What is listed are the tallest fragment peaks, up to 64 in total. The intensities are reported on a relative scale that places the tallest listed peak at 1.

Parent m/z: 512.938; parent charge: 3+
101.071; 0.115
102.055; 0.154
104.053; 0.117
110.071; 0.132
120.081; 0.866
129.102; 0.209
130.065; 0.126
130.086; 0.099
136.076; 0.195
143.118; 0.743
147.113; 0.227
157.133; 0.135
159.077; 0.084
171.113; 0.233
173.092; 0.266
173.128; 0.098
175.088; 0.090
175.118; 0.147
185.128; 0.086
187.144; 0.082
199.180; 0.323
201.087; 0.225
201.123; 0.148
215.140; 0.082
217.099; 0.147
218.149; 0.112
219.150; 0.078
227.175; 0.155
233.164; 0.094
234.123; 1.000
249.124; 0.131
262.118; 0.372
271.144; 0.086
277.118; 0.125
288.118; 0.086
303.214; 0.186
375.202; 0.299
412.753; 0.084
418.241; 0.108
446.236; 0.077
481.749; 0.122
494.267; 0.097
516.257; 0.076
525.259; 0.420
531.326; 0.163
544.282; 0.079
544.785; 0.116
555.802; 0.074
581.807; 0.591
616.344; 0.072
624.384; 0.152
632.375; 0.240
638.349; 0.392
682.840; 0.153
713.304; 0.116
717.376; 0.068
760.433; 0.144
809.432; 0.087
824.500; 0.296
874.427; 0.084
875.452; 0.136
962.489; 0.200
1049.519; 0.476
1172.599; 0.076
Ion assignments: 147.113 is y1 +K | 303.214 is y2 +R | 418.241 is y3 +D | 531.326 is y4 +I | 632.375 is y5 +T | 760.433 is y6 +Q | 875.452 is y7 +D | 962.489 is y8 +S | 481.749 is y8^2+ | 1049.519 is y9 +S | 525.259 is y9^2+ | 581.807 is y10^2+ +L | 638.349 is y11^2+ +L | 262.118 is b2 +NF | 375.202 is b3 +L | 129.102 is y1-18 | 130.086 is y1-17 | 516.257 is y9-18^2+ | 234.123 is a2 | 173.128 is LS-28 internal | 187.144 is TI-28 internal | 199.180 is LL-28 internal | 201.123 is LS internal | 215.140 is TI internal | 227.175 is LL internal | 101.071 is Imm-Q | 120.081 is Imm-F
Potential peptides:
- NFLLSSDQTIDRK	99%
PTMs: none
Molecular formula: C66H109N19O23
Matched intensity: 58%
Backbone bonds with an ion: 11 of 12
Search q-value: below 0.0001

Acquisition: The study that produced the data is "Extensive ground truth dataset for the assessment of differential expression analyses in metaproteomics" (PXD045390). Protein cleavage by trypsin. The mass spectrometer used was Orbitrap Exploris 480, with HCD as the fragmentation method.